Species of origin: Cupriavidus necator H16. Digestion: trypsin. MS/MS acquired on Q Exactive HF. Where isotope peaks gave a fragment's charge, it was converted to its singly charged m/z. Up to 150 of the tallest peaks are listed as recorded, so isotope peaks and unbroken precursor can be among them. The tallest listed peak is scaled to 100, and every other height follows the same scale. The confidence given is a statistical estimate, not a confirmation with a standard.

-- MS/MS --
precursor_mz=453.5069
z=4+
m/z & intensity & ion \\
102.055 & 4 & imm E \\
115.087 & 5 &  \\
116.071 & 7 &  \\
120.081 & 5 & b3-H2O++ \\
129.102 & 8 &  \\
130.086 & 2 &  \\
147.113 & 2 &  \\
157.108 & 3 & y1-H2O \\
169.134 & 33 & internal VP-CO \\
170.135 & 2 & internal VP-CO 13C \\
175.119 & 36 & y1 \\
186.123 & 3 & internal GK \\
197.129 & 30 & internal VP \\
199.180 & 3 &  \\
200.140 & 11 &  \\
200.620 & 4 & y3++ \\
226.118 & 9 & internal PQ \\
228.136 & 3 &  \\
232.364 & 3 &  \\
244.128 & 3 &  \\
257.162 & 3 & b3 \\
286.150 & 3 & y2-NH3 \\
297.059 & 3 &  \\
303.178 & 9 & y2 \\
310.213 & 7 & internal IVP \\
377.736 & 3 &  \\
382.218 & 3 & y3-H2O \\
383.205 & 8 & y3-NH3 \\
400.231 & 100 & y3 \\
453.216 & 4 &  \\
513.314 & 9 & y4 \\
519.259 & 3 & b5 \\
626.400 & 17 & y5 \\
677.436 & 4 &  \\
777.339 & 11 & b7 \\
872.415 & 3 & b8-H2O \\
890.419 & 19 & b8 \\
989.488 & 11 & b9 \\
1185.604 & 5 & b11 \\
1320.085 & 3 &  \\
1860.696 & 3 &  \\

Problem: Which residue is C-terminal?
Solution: Arginine, symbol R.

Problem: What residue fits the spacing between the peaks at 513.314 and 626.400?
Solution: That is a gap of 113.086, so it matches leucine or isoleucine (L/I) (residue mass 113.084).

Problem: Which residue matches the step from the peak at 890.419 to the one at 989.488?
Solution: The residue mass of valine (V) is 99.068, which matches the gap of 99.069.

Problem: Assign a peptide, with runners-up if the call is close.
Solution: AGKFDEEIVPVLIPQR (prob. 99%)

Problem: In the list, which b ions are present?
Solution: b3, b5, b7, b8, b9 and b11.

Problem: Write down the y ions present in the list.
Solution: y1, y2, y3, y4 and y5.

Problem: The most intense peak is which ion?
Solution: The ion y3 gives the peak at m/z 400.231; it corresponds to the last 3 residues (PQR), charge 1+.

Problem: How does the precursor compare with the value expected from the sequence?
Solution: Taking 453.5070 as the calculated m/z, the error equals -0.2 ppm.